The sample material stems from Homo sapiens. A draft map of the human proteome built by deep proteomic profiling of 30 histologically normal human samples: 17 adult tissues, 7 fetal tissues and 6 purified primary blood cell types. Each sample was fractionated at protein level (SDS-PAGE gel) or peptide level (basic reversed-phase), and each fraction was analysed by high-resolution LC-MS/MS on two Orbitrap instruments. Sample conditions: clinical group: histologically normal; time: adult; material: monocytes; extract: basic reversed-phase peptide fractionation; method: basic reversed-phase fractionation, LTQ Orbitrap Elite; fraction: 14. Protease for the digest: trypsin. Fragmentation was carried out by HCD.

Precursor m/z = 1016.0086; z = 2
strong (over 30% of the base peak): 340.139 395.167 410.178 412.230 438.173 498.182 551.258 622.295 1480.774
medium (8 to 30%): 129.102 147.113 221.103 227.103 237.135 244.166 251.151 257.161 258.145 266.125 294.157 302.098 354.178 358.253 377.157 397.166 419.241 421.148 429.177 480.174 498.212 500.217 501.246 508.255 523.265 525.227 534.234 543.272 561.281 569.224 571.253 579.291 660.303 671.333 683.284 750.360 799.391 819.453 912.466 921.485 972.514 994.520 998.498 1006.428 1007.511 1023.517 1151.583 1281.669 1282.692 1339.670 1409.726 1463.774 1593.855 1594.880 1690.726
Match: (carb)-EQHLAQLQQLQQMHQK
ID confidence: confident
PTMs: carbamylation on the N-terminus; Formula: C85H139N29O27S; Theoretical neutral mass: 2030.0116 Da; Share of listed intensity explained: 56%; Bond coverage: 10 of 15; Protein: YLP motif-containing protein 1 (YLPM1, P49750); Residues: 55-70; Taxon: Homo sapiens; Measured neutral mass: 2030.003 Da; Stretches of unproven order: E1-H3, L7-Q9, H14-Q15
Explained peaks:
- y1-H2O, 129.102
- y1, 147.113
- internal-HL, 251.151
- y2-H2O, 257.161
- y2-NH3, 258.145
- internal-QH, 266.125
- internal-QMH, 397.166
- a3, 410.178
- y3, 412.230
- b3-NH3, 421.148
- b3, 438.173
- internal-LQQM, 501.246
- a4, 523.265
- internal-QQMH, 525.227
- b4-NH3, 534.234
- y4, 543.272
- b4, 551.258
- b5, 622.295
- y5, 671.333
- b6, 750.360
- y6, 799.391
- y7, 912.466
- y15-NH3++, 921.485
- p-NH3++, 1007.511
- y8-NH3, 1023.517
- y10, 1281.669
- y11, 1409.726
- y12, 1480.774
- y13, 1593.855